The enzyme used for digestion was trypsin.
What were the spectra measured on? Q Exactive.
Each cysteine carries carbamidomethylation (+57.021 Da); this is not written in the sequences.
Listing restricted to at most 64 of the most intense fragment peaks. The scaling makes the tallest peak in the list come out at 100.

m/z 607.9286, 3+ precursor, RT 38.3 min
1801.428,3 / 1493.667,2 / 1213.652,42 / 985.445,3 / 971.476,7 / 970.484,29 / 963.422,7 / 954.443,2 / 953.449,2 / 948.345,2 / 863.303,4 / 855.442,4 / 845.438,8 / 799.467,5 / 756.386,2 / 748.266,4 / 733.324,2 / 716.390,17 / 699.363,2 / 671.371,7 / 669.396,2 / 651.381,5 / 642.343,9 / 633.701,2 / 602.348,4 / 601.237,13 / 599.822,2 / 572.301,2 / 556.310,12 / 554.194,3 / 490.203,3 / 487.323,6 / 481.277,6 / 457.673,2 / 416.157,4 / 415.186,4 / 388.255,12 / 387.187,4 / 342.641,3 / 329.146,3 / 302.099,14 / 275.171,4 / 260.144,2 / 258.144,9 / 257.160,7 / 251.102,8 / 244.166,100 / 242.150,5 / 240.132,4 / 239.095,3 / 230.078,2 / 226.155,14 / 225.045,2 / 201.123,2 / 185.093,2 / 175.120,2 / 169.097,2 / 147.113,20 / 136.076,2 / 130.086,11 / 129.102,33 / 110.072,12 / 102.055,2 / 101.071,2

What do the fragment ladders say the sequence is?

The precursor appears at m/z 607.9286 with charge 3+; its neutral mass is 1820.764 Da.

With water plus a proton (19.018) as the starting point, the y ladder from the C-terminus reads:
y1 147.113: +128.095 = K
y2 275.171: +128.058 = Q
y3 388.255: +113.084 = L/I
y4 487.323: +99.068 = V
y5 602.348: +115.025 = D
y6 716.390: +114.042 = N
y7 845.438: +129.048 = E
How far from the last y ion to MH+? 976.33 = an unread stretch

b series read N-terminus first; origin at a proton (1.007):
b 416.157: +415.150 = an unread stretch
b 601.237: +185.080 = possibly A + N, or G + Q (order not shown)
b 748.266: +147.029 = M(+15.99)
b 863.303: +115.037 = D

The complement of y 845.438 lies 114.04 from b 863.303: N

What the steps support is (415.150 Da)(185.080 Da)M[+15.9949]DNENDVLQK; they leave the rest open. I and L are not distinguished.

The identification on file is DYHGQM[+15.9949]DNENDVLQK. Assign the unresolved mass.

415.150 Da is DYH, whose residues add up to 415.149.
185.080 Da is GQ, whose residues add up to 185.080.
Whole peptide: calculated 1820.764 Da, measured 1820.764.

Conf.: very high
Fragment ions: Imm-Q at 101.071; Imm-E at 102.055; Imm-H at 110.072; y1-H2O at 129.102; y1-NH3 at 130.086; Imm-Y at 136.076; y1 at 147.113; int DN at 230.078; int LQ at 242.150; y4^2 at 244.166; a2 at 251.102; y2-H2O at 257.160; y2-NH3 at 258.144; y2 at 275.171; int NDV at 329.146; y3 at 388.255; b3 at 416.157; y4 at 487.323; b5 at 601.237; y5 at 602.348; y6-NH3 at 699.363; y6 at 716.390; b6 at 748.266; y7 at 845.438; b7 at 863.303
Further peaks fit a co-eluting peptide: ADDIKVNVDPK [z=2] - b3 at 302.099; y5 at 572.301; b6 at 642.343; y6 at 671.371; b7 at 756.386; y7 at 799.467; b9 at 970.484